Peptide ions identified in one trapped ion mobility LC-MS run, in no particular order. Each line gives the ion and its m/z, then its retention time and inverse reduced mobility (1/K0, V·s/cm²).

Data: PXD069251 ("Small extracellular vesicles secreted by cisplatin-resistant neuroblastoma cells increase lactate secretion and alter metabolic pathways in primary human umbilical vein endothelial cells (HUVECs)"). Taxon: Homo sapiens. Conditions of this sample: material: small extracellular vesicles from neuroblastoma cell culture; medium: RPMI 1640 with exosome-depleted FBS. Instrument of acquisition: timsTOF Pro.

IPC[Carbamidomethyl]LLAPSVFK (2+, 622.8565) RT 43.4 min; 1/K0 = 0.954
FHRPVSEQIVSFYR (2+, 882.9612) RT 26.0 min; 1/K0 = 1.103
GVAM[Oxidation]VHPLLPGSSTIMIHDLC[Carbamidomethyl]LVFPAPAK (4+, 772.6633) RT 52.3 min; 1/K0 = 1.030
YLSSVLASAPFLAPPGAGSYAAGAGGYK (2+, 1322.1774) RT 50.4 min; 1/K0 = 1.353
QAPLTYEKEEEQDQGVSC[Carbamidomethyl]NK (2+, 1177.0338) RT 16.7 min; 1/K0 = 1.233
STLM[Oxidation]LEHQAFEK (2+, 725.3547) RT 20.5 min; 1/K0 = 1.007
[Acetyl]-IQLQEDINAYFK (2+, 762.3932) RT 35.5 min; 1/K0 = 1.033
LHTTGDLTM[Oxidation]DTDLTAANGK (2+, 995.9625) RT 22.0 min; 1/K0 = 1.165
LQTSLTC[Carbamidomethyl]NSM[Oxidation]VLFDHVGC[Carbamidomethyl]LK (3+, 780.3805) RT 38.6 min; 1/K0 = 0.999
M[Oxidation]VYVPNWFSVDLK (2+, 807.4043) RT 50.2 min; 1/K0 = 1.037
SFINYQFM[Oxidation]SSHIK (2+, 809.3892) RT 28.3 min; 1/K0 = 1.104
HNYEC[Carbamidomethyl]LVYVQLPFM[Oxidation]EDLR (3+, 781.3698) RT 47.1 min; 1/K0 = 0.917
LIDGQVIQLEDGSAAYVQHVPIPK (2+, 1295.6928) RT 43.9 min; 1/K0 = 1.338
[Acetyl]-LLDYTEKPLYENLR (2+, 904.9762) RT 42.5 min; 1/K0 = 1.148
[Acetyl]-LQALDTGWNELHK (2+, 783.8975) RT 37.2 min; 1/K0 = 1.078
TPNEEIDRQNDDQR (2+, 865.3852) RT 9.9 min; 1/K0 = 1.043
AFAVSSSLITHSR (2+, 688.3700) RT 25.7 min; 1/K0 = 1.038
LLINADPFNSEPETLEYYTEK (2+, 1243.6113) RT 48.9 min; 1/K0 = 1.284
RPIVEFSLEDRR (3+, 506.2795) RT 24.0 min; 1/K0 = 0.822
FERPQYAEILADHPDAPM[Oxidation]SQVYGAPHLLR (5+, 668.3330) RT 35.8 min; 1/K0 = 0.992
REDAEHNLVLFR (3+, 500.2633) RT 23.6 min; 1/K0 = 0.809
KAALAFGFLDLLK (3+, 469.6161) RT 52.8 min; 1/K0 = 0.811
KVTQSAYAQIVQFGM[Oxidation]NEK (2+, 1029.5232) RT 30.2 min; 1/K0 = 1.175
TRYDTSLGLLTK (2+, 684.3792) RT 27.1 min; 1/K0 = 0.987
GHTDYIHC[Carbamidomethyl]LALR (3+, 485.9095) RT 23.2 min; 1/K0 = 0.803
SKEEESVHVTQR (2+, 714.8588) RT 7.7 min; 1/K0 = 1.015
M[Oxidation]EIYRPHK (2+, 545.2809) RT 9.1 min; 1/K0 = 0.854
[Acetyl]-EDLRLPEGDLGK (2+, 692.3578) RT 32.1 min; 1/K0 = 0.958
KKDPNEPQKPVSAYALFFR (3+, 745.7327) RT 30.7 min; 1/K0 = 0.914
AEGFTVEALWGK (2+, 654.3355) RT 43.2 min; 1/K0 = 0.956
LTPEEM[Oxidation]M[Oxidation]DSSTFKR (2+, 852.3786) RT 13.6 min; 1/K0 = 1.072
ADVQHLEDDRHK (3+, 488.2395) RT 7.9 min; 1/K0 = 0.759
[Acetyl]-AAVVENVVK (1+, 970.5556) RT 39.3 min; 1/K0 = 1.262
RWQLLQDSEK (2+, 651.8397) RT 22.4 min; 1/K0 = 0.951
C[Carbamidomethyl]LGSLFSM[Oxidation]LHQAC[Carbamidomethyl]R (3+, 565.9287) RT 33.5 min; 1/K0 = 0.850
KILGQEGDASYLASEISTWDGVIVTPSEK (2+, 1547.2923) RT 50.6 min; 1/K0 = 1.394
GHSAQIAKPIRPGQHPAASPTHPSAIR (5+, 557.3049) RT 11.2 min; 1/K0 = 0.917
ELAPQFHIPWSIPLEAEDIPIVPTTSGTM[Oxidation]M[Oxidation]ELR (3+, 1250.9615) RT 58.3 min; 1/K0 = 1.155
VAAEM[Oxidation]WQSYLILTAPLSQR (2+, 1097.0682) RT 52.3 min; 1/K0 = 1.216
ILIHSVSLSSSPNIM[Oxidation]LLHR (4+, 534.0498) RT 35.6 min; 1/K0 = 0.847
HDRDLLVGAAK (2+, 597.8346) RT 12.1 min; 1/K0 = 0.919
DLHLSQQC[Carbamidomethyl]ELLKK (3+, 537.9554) RT 22.2 min; 1/K0 = 0.799
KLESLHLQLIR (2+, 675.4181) RT 27.8 min; 1/K0 = 0.999
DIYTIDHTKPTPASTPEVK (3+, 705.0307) RT 22.2 min; 1/K0 = 0.878
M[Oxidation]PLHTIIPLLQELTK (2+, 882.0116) RT 50.0 min; 1/K0 = 1.122
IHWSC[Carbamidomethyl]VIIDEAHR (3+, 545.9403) RT 27.8 min; 1/K0 = 0.825
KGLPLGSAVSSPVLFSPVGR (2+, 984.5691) RT 41.6 min; 1/K0 = 1.176
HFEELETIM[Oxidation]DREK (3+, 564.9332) RT 20.3 min; 1/K0 = 0.850
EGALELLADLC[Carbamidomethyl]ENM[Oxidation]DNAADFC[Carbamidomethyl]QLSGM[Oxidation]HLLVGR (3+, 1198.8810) RT 54.7 min; 1/K0 = 1.110
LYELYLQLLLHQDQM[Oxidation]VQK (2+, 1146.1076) RT 49.4 min; 1/K0 = 1.359
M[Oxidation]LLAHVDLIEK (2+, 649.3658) RT 29.7 min; 1/K0 = 0.977
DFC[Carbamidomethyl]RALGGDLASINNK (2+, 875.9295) RT 33.4 min; 1/K0 = 1.157
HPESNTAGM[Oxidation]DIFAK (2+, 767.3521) RT 15.9 min; 1/K0 = 1.021
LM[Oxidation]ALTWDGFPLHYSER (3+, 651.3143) RT 43.3 min; 1/K0 = 0.884
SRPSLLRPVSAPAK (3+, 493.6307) RT 15.5 min; 1/K0 = 0.809
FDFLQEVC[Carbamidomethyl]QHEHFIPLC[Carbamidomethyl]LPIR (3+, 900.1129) RT 53.9 min; 1/K0 = 1.048
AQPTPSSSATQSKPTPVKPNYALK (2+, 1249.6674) RT 16.6 min; 1/K0 = 1.270
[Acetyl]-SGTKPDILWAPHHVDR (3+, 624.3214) RT 24.7 min; 1/K0 = 0.908
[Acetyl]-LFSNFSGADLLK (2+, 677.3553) RT 54.6 min; 1/K0 = 0.984
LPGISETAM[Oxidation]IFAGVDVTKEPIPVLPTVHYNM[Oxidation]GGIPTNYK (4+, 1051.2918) RT 52.2 min; 1/K0 = 1.108
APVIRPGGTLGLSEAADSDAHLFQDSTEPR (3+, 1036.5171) RT 37.1 min; 1/K0 = 1.063
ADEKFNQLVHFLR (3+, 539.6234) RT 34.6 min; 1/K0 = 0.841
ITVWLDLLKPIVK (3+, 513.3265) RT 53.1 min; 1/K0 = 0.847